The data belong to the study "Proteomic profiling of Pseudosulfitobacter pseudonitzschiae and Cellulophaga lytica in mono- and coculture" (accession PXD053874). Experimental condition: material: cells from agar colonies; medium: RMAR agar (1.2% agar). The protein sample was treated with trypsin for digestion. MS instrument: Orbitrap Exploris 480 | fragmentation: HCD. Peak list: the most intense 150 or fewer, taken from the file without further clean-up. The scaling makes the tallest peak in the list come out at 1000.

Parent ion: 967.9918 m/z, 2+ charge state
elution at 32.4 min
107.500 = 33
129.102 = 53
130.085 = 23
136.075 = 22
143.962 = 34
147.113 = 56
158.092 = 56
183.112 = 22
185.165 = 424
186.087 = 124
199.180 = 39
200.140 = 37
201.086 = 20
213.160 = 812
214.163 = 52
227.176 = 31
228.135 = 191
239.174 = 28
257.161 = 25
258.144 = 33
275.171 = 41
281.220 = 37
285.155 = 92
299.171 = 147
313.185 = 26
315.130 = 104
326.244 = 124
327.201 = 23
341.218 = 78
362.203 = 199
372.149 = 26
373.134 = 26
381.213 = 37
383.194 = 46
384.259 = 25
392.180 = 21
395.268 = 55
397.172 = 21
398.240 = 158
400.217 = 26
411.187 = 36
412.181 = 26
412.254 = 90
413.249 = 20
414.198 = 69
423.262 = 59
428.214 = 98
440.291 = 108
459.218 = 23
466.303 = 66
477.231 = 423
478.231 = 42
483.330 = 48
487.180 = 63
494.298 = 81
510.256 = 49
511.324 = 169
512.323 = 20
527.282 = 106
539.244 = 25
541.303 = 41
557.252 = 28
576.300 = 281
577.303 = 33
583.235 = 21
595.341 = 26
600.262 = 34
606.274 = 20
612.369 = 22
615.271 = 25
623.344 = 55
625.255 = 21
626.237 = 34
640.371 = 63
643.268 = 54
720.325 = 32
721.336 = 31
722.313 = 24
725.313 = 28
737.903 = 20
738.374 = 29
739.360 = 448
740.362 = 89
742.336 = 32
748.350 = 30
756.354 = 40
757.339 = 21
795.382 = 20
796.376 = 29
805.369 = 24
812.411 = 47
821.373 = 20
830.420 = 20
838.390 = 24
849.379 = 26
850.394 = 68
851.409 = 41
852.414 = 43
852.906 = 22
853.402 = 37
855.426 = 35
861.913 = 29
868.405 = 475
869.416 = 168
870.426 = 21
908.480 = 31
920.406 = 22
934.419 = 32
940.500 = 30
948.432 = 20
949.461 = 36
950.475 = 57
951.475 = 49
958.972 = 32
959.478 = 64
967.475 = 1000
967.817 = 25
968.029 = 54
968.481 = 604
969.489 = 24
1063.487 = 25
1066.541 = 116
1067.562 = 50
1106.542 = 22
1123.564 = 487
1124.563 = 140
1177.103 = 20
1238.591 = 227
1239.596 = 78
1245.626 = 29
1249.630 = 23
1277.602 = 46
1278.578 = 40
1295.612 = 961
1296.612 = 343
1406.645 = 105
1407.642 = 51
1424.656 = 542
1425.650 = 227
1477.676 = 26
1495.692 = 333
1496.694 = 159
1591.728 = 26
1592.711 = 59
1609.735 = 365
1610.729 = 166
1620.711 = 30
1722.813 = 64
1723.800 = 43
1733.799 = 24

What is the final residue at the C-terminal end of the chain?
Lysine, symbol K.

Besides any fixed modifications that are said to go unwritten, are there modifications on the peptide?
The answer is no.

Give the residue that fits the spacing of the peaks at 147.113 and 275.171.
Delta = 128.058; match: glutamine (Q) (residue mass 128.059).

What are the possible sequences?
VLINAEGDGVVEYVDSQK, probability 0.99

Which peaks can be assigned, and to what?
147.11 = y1, 275.17 = y2, 362.20 = y3, 477.23 = y4, 576.30 = y5, 739.36 = y6, 868.41 = y7, 1066.54 = y9, 1123.56 = y10, 1238.59 = y11, 1295.61 = y12, 1424.66 = y13, 1495.69 = y14, 748.35 = y14^2, 1609.74 = y15, 805.37 = y15^2, 1722.81 = y16, 861.91 = y16^2, 213.16 = b2, 326.24 = b3, 440.29 = b4, 511.32 = b5, 640.37 = b6, 812.41 = b8, 129.10 = y1-H2O, 130.09 = y1-NH3, 257.16 = y2-H2O, 258.14 = y2-NH3, 459.22 = y4-H2O, 850.39 = y7-H2O, 949.46 = y8-H2O, 1106.54 = y10-NH3, 1277.60 = y12-H2O, 1278.58 = y12-NH3, 1406.65 = y13-H2O, 1477.68 = y14-H2O, 1591.73 = y15-H2O, 1592.71 = y15-NH3, 853.40 = y16-NH3^2, 423.26 = b4-NH3, 494.30 = b5-NH3, 623.34 = b6-NH3, 795.38 = b8-NH3, 852.41 = b9-NH3, 185.17 = a2, 483.33 = a5, 612.37 = a6, 959.48 = p-NH3^2, 158.09 = internal NA-CO, 186.09 = internal NA, 199.18 = internal LI-CO, 200.14 = internal IN-CO, 201.09 = internal AE, 227.18 = internal LI, 228.14 = internal IN, 299.17 = internal INA, 315.13 = internal NAE, 341.22 = internal LIN, 372.15 = internal NAEG, 373.13 = internal AEGD, 392.18 = internal VEY, 412.25 = internal LINA, 428.21 = internal INAE, 136.08 = immonium Y, 214.16 = b2 iso1, 478.23 = y4 iso1, 512.32 = b5 iso1, 577.30 = y5 iso1, 740.36 = y6 iso1, 869.42 = y7 iso1, 870.43 = y7 iso2, 1124.56 = y10 iso1, 1239.60 = y11 iso1, 1296.61 = y12 iso1, 1407.64 = y13-H2O iso1, 1425.65 = y13 iso1, 1496.69 = y14 iso1, 1610.73 = y15 iso1

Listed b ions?
b2, b3, b4, b5, b6 and b8.